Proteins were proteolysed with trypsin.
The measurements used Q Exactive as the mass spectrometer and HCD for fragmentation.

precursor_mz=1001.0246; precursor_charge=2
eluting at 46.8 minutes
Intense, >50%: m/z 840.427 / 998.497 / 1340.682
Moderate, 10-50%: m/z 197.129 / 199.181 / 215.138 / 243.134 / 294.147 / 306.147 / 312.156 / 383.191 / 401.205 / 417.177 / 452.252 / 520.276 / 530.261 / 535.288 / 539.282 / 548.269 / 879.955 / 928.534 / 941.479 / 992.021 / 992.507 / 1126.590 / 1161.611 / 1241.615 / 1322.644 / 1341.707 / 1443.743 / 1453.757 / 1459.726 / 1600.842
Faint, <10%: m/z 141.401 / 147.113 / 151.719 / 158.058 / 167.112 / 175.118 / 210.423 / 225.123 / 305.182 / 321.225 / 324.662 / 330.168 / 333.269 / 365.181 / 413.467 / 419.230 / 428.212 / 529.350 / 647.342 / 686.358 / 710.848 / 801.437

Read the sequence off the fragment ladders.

The precursor sits at m/z 1001.0246 with charge 2+, so the neutral mass is 2000.035 Da.

y ladder as read from the C-terminus, with water plus a proton (19.018) as the base:
y1 147.113: +128.095 = K
y3 305.182: +158.069 = a gap consistent with A + S, or G + T
y4 452.252: +147.070 = F
y5 539.282: +87.030 = S
y6 686.358: +147.076 = F
y8 840.427: +154.069 = a gap consistent with G + P
y9 941.479: +101.052 = T
y10 998.497: +57.018 = G
y11 1126.590: +128.093 = K
y12 1241.615: +115.025 = D
y13 1340.682: +99.067 = V
y14 1453.757: +113.075 = L/I
y15 1600.842: +147.085 = F
Final y -> MH+: 400.20 = residues not identified by this step

b ions: N-terminus first, starting mass one proton (1.007):
b2 243.134: +242.127 = a gap consistent with E + L/I, or K + N
b3 330.168: +87.034 = S
b4 401.205: +71.037 = A
b5 548.269: +147.064 = F
b? 1161.611: +613.342 = residues not identified by this step

These singly charged ions give only part of the sequence: [242.127]SAFLVDKGT[154.069]FSF[158.069]K. Read L as L or I.

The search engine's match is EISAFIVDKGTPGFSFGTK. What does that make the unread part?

242.127 = EI (calculated 242.127)
154.069 = PG (calculated 154.074)
158.069 = GT (calculated 158.069)
Peptide mass: 2000.025 Da (calculated).

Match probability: 0.99
Peak assignments: 147.113 -> y1; 215.138 -> a2; 225.123 -> b2-H2O; 243.134 -> b2; 305.182 -> y3; 306.147 -> internal SAF; 312.156 -> b3-H2O; 330.168 -> b3; 383.191 -> b4-H2O; 401.205 -> b4; 419.230 -> internal ISAF; 452.252 -> y4; 520.276 -> a5; 530.261 -> b5-H2O; 539.282 -> y5; 548.269 -> b5; 686.358 -> y6; 840.427 -> y8; 879.955 -> y17(2+); 941.479 -> y9; 992.021 -> prec-H2O(2+); 992.507 -> prec-NH3(2+); 998.497 -> y10; 1126.590 -> y11; 1161.611 -> b11; 1241.615 -> y12; 1340.682 -> y13; 1453.757 -> y14; 1600.842 -> y15